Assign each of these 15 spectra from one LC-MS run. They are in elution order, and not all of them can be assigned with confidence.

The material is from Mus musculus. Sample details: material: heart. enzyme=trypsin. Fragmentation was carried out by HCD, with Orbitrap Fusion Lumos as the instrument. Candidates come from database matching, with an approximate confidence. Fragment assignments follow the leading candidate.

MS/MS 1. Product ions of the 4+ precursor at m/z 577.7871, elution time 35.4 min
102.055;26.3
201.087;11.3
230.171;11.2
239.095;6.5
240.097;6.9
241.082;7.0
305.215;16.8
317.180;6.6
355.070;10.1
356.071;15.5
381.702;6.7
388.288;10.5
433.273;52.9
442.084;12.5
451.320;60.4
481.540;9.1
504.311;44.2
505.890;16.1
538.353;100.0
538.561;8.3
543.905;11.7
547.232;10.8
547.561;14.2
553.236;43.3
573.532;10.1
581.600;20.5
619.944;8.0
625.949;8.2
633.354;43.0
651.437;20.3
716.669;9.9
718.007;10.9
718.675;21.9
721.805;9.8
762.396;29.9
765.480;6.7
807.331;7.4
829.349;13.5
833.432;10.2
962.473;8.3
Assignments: 102.055 imm. E | 201.087 internal AE | 305.215 cleaved tag | 433.273 b1 | 451.320 y1 | 504.311 b2 | 538.353 y2 | 573.532 precursor-NH3(4+) | 633.354 b3 | 651.437 y3 | 762.396 b4 | 765.480 y4 | 833.432 b5 | 962.473 b6
Best hit: [TMTpro]-QAEEAEEQANTNLSK[TMTpro] + a calcium ion in place of two protons (+37.947 Da) (site open)
Certainty: 0.90
Alternatives: none

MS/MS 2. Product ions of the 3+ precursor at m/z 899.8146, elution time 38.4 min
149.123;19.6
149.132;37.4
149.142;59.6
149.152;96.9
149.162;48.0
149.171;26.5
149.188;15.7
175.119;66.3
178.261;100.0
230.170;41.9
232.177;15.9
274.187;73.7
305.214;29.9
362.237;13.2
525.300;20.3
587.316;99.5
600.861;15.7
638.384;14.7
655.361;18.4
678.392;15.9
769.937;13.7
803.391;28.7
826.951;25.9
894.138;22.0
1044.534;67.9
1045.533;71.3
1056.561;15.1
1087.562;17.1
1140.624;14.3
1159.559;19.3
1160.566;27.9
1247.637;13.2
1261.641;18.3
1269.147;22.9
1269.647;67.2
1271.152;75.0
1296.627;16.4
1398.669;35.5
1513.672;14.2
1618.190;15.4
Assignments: 175.119 y1 | 274.187 y2 | 305.214 cleaved tag | 362.237 b1 | 525.300 b2 | 587.316 y5 | 638.384 b3 | 803.391 y7 | 826.951 b9(2+) | 1044.534 y9 | 1045.533 y9 iso1 | 1159.559 y10 | 1160.566 y10 iso1 | 1296.627 y11
Best hit: [TMTpro]-GYLNK[TMTpro]DTHDQLSEPSEVR selected as M+1
Certainty: 0.99
Alternatives: none
Mods: a TMTpro tag on the N-terminus and a TMTpro tag on K5; Formula: C104[13C]14H188N28[15N]4O39; Protein: Plectin (Plec, Q9QXS1)

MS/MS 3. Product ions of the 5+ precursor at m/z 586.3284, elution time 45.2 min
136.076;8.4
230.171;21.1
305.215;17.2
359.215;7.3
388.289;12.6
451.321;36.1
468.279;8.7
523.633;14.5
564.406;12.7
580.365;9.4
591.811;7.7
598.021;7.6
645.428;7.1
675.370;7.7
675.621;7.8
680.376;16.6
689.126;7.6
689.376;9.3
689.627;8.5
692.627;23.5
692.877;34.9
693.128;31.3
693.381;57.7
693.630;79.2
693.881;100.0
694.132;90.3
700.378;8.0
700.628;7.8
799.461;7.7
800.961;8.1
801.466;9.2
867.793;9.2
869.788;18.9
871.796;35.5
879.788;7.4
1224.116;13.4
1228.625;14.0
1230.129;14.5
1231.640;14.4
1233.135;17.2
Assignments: 136.076 imm. Y | 305.215 cleaved tag | 451.321 y1 | 468.279 b1 | 523.633 y7(3+) | 564.406 y2 | 598.021 b7(3+) | 680.376 b6(2+)
Best hit: [TMTpro]-YSQK[TMTpro]EDK[TMTpro]YEEEIK[TMTpro], carrying a sodium ion in place of a proton (+21.982 Da) at an undetermined site
Certainty: 0.40
Alternatives: none

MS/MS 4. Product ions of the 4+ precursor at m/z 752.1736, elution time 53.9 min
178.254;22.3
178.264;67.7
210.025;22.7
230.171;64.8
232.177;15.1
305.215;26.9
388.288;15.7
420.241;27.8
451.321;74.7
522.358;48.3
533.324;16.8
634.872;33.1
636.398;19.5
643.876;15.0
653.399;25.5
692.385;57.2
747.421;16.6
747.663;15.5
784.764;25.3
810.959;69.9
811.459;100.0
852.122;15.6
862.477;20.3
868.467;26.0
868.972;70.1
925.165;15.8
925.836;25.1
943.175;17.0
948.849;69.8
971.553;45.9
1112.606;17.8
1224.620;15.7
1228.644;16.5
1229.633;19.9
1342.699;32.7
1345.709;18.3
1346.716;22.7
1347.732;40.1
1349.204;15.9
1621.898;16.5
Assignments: 305.215 cleaved tag | 420.241 b1 | 451.321 y1 | 522.358 y2 | 634.872 b6(2+) | 653.399 y3 | 692.385 b7(2+) | 747.421 precursor-NH3(4+) | 810.959 y12(2+) | 811.459 y12(2+) iso1 | 868.467 y13(2+) | 868.972 y13(2+) iso1
Best hit: [TMTpro]-DTVTK[TMTpro]DN[Deamidated]GIRPSSLEQMAK[TMTpro] selected as M+2
Certainty: 0.90
Alternatives: none
Mods: a TMTpro tag on the N-terminus, a TMTpro tag on K5, deamidation on N7 and a TMTpro tag on K19; Formula: C110[13C]21H222N28[15N]6O42S; Protein: Trifunctional enzyme subunit beta, mitochondrial (Hadhb, Q99JY0)

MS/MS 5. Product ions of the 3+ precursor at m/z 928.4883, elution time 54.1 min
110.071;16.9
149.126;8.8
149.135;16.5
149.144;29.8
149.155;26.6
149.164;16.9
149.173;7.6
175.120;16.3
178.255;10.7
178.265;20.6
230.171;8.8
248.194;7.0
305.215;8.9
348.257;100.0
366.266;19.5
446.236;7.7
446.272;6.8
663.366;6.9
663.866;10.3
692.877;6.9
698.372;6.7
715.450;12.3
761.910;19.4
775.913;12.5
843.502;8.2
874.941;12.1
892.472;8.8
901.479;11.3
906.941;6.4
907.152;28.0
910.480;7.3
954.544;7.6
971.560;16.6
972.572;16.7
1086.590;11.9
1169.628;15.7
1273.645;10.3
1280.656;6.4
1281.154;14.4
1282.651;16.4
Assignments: 110.071 imm. H | 175.120 y1 | 305.215 cleaved tag | 446.272 y4 | 663.366 b8(2+) | 663.866 b8(2+) iso1 | 698.372 b9-NH3(2+) | 715.450 y7 | 843.502 y8 | 954.544 y9-NH3 | 971.560 y9 | 972.572 y9 iso1 | 1086.590 y10 | 1169.628 y11-CH4SO
Best hit: [TMTpro]-TRPEFYLNSHM[Oxidation]DQQGVISAIR selected as M+1
Certainty: 0.65
Alternatives: [TMTpro]-TRPEFYLN[Deamidated]SHM[Oxidation]DQQGVISAIR, probability 0.10; [TMTpro]-TRPEFYLNSH[Oxidation]MDQQGVISAIR selected as M+1, probability 0.10
Protein: Collagen alpha-3(VI) chain (Col6a3, E9PWQ3)

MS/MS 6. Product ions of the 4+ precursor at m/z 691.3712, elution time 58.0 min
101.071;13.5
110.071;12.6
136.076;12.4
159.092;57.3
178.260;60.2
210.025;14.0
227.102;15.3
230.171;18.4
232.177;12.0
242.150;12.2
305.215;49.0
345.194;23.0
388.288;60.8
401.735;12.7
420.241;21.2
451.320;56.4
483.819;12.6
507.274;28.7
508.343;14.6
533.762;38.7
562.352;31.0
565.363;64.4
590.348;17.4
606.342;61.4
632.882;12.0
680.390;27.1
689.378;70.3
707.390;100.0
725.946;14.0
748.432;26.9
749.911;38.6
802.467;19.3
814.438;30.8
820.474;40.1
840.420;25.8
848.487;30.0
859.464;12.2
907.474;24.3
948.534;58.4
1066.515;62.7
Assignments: 101.071 imm. Q | 159.092 imm. W | 227.102 internal PE | 242.150 internal LQ | 305.215 cleaved tag | 420.241 b1 | 451.320 y1 | 507.274 b2 | 508.343 y2 | 533.762 y7(2+) | 562.352 internal EK[TMTpro] | 565.363 y3 | 606.342 b3 | 680.390 y4 | 689.378 b4-H2O | 707.390 b4 | 748.432 internal WEK[TMTpro] | 749.911 y8(2+) | 802.467 b5-H2O | 814.438 y9(2+) | 820.474 b5 | 840.420 y5 | 848.487 b9(2+) | 907.474 y10(2+) | 948.534 b6 | 1066.515 y7
Best hit: [TMTpro]-DSVTLQWEK[TMTpro]PEC[Carbamidomethyl]DGGK[TMTpro] selected as M+1
Certainty: 0.99
Alternatives: none
Mods: a TMTpro tag on the N-terminus, a TMTpro tag on K9, carbamidomethylation on C12 and a TMTpro tag on K16; Formula: C102[13C]21H196N24[15N]6O38S; Protein: Titin (Ttn, A2ASS6)

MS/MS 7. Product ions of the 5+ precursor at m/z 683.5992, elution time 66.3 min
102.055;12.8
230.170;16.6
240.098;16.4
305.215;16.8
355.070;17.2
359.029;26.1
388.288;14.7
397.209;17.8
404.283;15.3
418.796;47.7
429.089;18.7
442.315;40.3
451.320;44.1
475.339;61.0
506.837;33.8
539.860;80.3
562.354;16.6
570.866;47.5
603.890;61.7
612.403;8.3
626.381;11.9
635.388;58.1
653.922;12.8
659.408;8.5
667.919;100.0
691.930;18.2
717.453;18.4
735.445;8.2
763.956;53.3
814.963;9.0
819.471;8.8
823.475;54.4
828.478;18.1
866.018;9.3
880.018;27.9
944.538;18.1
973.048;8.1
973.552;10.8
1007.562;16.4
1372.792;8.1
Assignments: 102.055 imm. E | 305.215 cleaved tag | 404.283 b1 | 418.796 b2(2+) | 442.315 y2(2+) | 451.320 y1 | 475.339 b3(2+) | 506.837 y3(2+) | 539.860 b4(2+) | 562.354 y4-NH3(2+) | 570.866 y4(2+) | 603.890 b5(2+) | 626.381 y5-H2O(2+) | 635.388 y5(2+) | 659.408 b6-NH3(2+) | 667.919 b6(2+) | 691.930 y6(2+) | 717.453 b7(2+) | 735.445 y7(2+) | 763.956 y8(2+) | 814.963 b9-NH3(2+) | 819.471 y9-H2O(2+) | 823.475 b9(2+) | 828.478 y9(2+) | 880.018 b10(2+) | 944.538 b11(2+) | 973.048 b12(2+) | 973.552 b12(2+) iso1 | 1007.562 b13-H2O(2+)
Best hit: [TMTpro]-VK[TMTpro]LEQQVD[Dehydrated]DLEGSLEQEK[TMTpro]K[TMTpro]
Certainty: 0.45
Alternatives: [TMTpro]-VK[TMTpro]LEQQVDD[Dehydrated]LEGSLEQEK[TMTpro]K[TMTpro], probability 0.45
Same sequence; the site is what is uncertain.

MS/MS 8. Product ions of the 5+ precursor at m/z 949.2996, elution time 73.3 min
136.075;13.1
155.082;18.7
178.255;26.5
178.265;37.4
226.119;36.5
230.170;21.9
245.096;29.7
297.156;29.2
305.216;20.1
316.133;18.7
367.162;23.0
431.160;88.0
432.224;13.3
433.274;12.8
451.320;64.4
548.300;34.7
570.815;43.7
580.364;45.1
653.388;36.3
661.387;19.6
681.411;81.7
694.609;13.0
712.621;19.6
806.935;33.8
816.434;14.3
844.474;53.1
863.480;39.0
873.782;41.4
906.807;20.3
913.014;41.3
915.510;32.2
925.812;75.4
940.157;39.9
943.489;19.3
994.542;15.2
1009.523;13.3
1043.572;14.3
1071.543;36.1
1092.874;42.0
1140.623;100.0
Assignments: 136.075 imm. Y | 155.082 internal PG | 226.119 internal GAP | 245.096 internal PM[Oxidation] | 297.156 internal PGAA | 305.216 cleaved tag | 316.133 internal APM[Oxidation] | 431.160 internal PM[Oxidation]AD | 433.274 b1 | 451.320 y1 | 548.300 b2 | 570.815 y8(2+) | 580.364 y2 | 653.388 b6(2+) | 661.387 b3 | 681.411 y3 | 806.935 b8(2+) | 816.434 b15(3+) | 844.474 y4 | 863.480 b9(2+) | 873.782 b17(3+) | 906.807 b18(3+) | 913.014 b10(2+) | 915.510 y5 | 925.812 b19(3+) | 994.542 b11(2+) | 1043.572 y7 | 1092.874 b24(3+) | 1140.623 y8
Best hit: [TMTpro]-QDLPK[TMTpro]DC[Carbamidomethyl]FIVYQGHHGDVGAPM[Oxidation]ADVILPGAAYTEK[TMTpro] selected as M+1
Certainty: 0.70
Alternatives: [TMTpro]-QDLPK[TMTpro]DC[Carbamidomethyl]FIVYQGHH[Oxidation]GDVGAPMADVILPGAAYTEK[TMTpro] selected as M+1, probability 0.10; [TMTpro]-QDLPK[TMTpro]DC[Carbamidomethyl]FIVYQGH[Oxidation]HGDVGAPMADVILPGAAYTEK[TMTpro] selected as M+1, probability 0.10; [TMTpro]-QDLPK[TMTpro]DC[Carbamidomethyl]FIVYQGHHGDVGAP[Oxidation]MADVILPGAAYTEK[TMTpro] selected as M+1, probability 0.10
Same sequence; the site is what is uncertain.
Protein: NADH-ubiquinone oxidoreductase 75 kDa subunit, mitochondrial (Ndufs1, Q91VD9)

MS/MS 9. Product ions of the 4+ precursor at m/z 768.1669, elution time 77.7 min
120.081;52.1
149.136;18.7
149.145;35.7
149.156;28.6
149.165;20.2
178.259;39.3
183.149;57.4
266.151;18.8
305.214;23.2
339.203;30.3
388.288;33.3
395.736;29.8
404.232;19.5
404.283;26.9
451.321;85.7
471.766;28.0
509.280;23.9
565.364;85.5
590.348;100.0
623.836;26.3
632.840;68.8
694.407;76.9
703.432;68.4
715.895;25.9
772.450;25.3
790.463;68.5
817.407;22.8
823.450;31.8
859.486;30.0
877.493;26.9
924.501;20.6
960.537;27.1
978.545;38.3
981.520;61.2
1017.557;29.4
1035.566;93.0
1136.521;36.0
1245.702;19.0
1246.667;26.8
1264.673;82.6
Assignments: 120.081 imm. F | 305.214 cleaved tag | 339.203 internal PIQ | 404.283 b1 | 451.321 y1 | 565.364 y2 | 590.348 b3 | 623.836 y9-H2O(2+) | 632.840 y9(2+) | 694.407 y3 | 703.432 b4 | 772.450 b5-H2O | 790.463 b5 | 823.450 y4 | 859.486 b6-H2O | 877.493 b6 | 924.501 y5 | 960.537 b7-H2O | 978.545 b7 | 981.520 y6 | 1035.566 b8 | 1245.702 b10 | 1246.667 y9-H2O | 1264.673 y9
Best hit: [TMTpro]-VADLSSTGPIQGAGFVPSVGTEENK[TMTpro] selected as M+1
Certainty: 0.98
Alternatives: none
Mods: a TMTpro tag on the N-terminus and a TMTpro tag on K25; Formula: C122[13C]14H220N30[15N]4O45; Protein: Microtubule-associated protein (Map4, A0A0G2JFH2)

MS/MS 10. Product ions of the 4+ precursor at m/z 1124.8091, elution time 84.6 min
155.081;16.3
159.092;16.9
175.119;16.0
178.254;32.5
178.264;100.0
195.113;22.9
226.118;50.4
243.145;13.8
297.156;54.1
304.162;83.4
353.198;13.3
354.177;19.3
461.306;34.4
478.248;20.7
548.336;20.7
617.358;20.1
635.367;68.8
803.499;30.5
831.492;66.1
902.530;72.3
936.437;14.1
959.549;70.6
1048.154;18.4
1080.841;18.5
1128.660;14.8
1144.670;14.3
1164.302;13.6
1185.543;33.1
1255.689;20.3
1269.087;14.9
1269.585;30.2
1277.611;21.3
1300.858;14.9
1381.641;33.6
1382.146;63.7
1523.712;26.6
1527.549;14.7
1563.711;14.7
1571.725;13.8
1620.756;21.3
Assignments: 155.081 internal GP | 159.092 imm. W | 175.119 y1 | 195.113 internal PP | 226.118 internal QP | 297.156 internal PAQ | 304.162 y2 | 354.177 internal GPAQ | 461.306 b2 | 478.248 internal PPPW | 548.336 b3 | 617.358 b4-H2O | 635.367 b4 | 803.499 a6 | 831.492 b6 | 902.530 b7 | 959.549 b8 | 1048.154 y27(3+) | 1255.689 b11 | 1269.087 y22(2+) | 1269.585 y22(2+) iso1 | 1277.611 y11 | 1381.641 y24(2+) | 1382.146 y24(2+) iso1 | 1571.725 y27(2+)
Best hit: [TMTpro]-GVSSPVAGPAQPPPWPQPAPWSQPAFYDSSEQIASRDER selected as M+2
Certainty: 0.45
Alternatives: [TMTpro]-GVSSPVAGPAQPPPWPQPAPWSQ[Deamidated]PAFYDSSEQIASRDER selected as M+1, probability 0.15; [TMTpro]-GVSSPVAGPAQPPPWPQPAPWSQPAFYDSSEQ[Deamidated]IASRDER selected as M+1, probability 0.15; [TMTpro]-GVSSPVAGPAQPPPWPQ[Deamidated]PAPWSQPAFYDSSEQIASRDER selected as M+1, probability 0.10
Either deamidation, or the instrument picked a heavier isotope.
Protein: Synaptopodin-2 (Synpo2, Q91YE8)

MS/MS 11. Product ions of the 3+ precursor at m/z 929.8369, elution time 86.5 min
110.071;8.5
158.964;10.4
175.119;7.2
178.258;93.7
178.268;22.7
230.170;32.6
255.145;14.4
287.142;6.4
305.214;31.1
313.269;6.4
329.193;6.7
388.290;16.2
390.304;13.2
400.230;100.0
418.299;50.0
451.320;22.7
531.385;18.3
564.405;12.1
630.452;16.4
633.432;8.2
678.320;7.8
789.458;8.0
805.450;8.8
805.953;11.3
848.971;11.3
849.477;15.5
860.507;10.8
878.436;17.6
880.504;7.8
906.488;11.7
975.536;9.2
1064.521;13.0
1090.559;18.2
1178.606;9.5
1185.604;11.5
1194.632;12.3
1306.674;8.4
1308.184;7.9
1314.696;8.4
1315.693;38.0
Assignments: 175.119 y1 | 255.145 y2-NH3 | 305.214 cleaved tag | 329.193 y3 | 390.304 a1 | 400.230 y4 | 418.299 b1 | 531.385 b2 | 630.452 b3 | 678.320 y6 | 805.450 b9(2+) | 805.953 b9(2+) iso1 | 848.971 y12(2+) | 849.477 y12(2+) iso1 | 860.507 b5 | 878.436 y8 | 906.488 y13(2+) | 975.536 b6 | 1064.521 y9 | 1090.559 b7
Best hit: [TMTpro]-IIVDDDDSK[TMTpro]IWSLYDAGPR selected as M+1
Certainty: 0.99
Alternatives: none
Mods: a TMTpro tag on the N-terminus and a TMTpro tag on K9; Formula: C113[13C]14H198N26[15N]4O39; Protein: Maspardin (Spg21, Q9CQC8)

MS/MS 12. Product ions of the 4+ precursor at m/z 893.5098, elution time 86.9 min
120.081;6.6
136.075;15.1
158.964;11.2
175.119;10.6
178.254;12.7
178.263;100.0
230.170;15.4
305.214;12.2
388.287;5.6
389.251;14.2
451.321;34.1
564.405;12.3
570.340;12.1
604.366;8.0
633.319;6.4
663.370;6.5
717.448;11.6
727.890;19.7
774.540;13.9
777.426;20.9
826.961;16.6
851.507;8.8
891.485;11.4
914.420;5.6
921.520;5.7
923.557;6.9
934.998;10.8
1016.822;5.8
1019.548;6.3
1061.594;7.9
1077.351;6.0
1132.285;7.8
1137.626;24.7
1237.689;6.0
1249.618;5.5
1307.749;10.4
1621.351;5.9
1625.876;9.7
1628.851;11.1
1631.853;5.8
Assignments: 175.119 y1 | 305.214 cleaved tag | 389.251 y3 | 570.340 b4(2+) | 633.319 y5 | 663.370 b6(2+) | 727.890 b7(2+) | 777.426 b8(2+) | 826.961 b9(2+) | 851.507 y12(2+) | 891.485 b10(2+) | 934.998 b11(2+) | 1307.749 y8
Best hit: [TMTpro]-WTK[TMTpro]DGEEVVESPALLLEK[TMTpro]EDTIR selected as M+1
Certainty: 0.99
Alternatives: none
Mods: a TMTpro tag on the N-terminus, a TMTpro tag on K3 and a TMTpro tag on K18; Formula: C141[13C]21H264N32[15N]6O50

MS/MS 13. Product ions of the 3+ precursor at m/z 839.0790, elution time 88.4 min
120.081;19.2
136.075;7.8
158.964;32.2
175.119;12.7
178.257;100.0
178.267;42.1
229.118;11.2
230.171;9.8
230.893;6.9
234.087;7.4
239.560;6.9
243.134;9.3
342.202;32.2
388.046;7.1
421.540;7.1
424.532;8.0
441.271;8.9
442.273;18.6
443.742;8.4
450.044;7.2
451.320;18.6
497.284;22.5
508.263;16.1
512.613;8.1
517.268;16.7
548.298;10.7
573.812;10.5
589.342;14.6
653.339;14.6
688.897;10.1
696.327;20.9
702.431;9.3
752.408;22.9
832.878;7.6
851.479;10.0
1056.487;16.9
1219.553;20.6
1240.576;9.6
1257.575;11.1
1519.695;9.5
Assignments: 120.081 imm. F | 175.119 y1 | 442.273 b1 | 443.742 b5-H2O(2+) | 508.263 b6-H2O(2+) | 517.268 b6(2+) | 573.812 b7(2+) | 589.342 b2 | 653.339 y4 | 702.431 b3 | 752.408 y5 | 832.878 b11(2+) | 851.479 y6 | 1240.576 y9
Best hit: [TMTpro]-HFIDSELEC[Carbamidomethyl]NDVVLFW[Dioxidation]R
Certainty: 0.65
Alternatives: none

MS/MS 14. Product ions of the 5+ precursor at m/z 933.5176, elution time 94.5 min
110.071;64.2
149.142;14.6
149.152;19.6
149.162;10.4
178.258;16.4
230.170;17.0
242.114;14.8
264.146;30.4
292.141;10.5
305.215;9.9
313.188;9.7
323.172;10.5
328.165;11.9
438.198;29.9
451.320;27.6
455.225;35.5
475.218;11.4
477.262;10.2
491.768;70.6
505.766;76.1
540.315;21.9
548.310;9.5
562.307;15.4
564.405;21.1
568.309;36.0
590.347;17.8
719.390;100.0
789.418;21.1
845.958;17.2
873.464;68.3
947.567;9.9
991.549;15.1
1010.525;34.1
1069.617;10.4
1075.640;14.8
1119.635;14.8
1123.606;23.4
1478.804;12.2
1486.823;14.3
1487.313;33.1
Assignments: 110.071 imm. H | 242.114 internal PGS | 292.141 internal PGH | 305.215 cleaved tag | 455.225 internal PGSVN | 475.218 internal PFTE | 477.262 b2 | 505.766 b7(2+) | 562.307 b8(2+) | 568.309 internal PGSVNI | 590.347 b3 | 719.390 b4 | 789.418 b13(2+) | 845.958 b14(2+) | 873.464 b6 | 947.567 y11(2+) | 991.549 y20(3+) | 1010.525 b7 | 1075.640 y6 | 1119.635 y14(2+) | 1123.606 b8 | 1486.823 y20(2+) | 1487.313 y20(2+) iso1
Best hit: [TMTpro]-DGIEPGHIPGSVNIPFTEFLTNEGLEK[TMTpro]SPEEIK[TMTpro]R selected as M+1
Certainty: 0.90
Alternatives: none
Mods: a TMTpro tag on the N-terminus, a TMTpro tag on K27 and a TMTpro tag on K33; Formula: C191[13C]21H336N46[15N]6O64; Protein: 3-mercaptopyruvate sulfurtransferase (Mpst, Q99J99)

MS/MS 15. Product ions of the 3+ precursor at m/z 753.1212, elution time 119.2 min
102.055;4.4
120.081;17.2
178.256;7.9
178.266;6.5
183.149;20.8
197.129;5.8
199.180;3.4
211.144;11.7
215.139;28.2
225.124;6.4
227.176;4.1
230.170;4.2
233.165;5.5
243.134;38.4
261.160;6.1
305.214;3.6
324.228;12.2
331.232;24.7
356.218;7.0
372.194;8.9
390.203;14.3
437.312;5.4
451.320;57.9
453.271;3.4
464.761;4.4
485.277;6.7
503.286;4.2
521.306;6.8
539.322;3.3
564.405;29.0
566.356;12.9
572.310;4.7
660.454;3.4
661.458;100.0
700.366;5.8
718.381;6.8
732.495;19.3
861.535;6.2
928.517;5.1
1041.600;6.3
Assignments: 102.055 a1 | 120.081 imm. F | 183.149 internal PI-CO | 199.180 internal IL-CO | 211.144 internal PI | 215.139 a2 | 225.124 b2-H2O | 227.176 internal IL | 233.165 internal IF-CO | 243.134 b2 | 261.160 internal IF | 305.214 cleaved tag | 324.228 internal PIL | 331.232 y3(2+) | 356.218 internal LLE | 372.194 b3-H2O | 390.203 b3 | 437.312 internal PILL | 451.320 y1 | 485.277 b4-H2O | 503.286 b4 | 564.405 y2 | 566.356 internal PILLE | 572.310 b5-H2O | 661.458 y3 | 700.366 b6-H2O | 718.381 b6 | 732.495 y4 | 861.535 y5 | 928.517 b8 | 1041.600 b9
Best hit: EIFLSQPILLELEAPLK[TMTpro]
Certainty: 0.99
Alternatives: none
Mods: a TMTpro tag on K17; Formula: C101[13C]7H178N20[15N]2O29